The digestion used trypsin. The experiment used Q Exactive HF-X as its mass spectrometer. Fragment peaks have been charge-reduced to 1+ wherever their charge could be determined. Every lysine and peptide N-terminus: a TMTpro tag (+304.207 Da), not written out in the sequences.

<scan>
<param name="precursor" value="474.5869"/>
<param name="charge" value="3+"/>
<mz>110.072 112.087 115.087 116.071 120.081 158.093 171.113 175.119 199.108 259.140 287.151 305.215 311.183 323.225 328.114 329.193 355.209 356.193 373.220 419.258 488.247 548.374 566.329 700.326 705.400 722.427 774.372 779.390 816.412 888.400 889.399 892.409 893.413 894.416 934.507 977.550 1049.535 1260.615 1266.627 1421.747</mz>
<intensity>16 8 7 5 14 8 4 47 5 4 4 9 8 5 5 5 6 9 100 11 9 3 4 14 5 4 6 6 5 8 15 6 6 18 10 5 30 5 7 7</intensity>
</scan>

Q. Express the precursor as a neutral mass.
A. The neutral mass is 1420.739 Da, from (m/z − 1.00728) × 3.

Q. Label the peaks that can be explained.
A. 175.119 y1 +R | 373.220 y3 +PT | 488.247 y4 +D | 700.326 y6 +PD | 419.258 b1 +N | 566.329 b2 +F | 722.427 b3 +R | 934.507 b5 +PD | 1049.535 b6 +D | 158.093 y1-17 | 259.140 y2-17 | 355.209 y3-18 | 356.193 y3-17 | 705.400 b3-17 | 1421.747 p | 171.113 int PT-28 | 199.108 int PT | 328.114 int PDD | 112.087 imm. R-17 | 120.081 imm. F | 305.215 whole tag

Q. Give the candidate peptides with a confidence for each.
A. NFRPDDPTR - 0.99

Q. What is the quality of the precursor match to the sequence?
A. The calculated value is m/z 474.5867, and the resulting error is +0.4 ppm.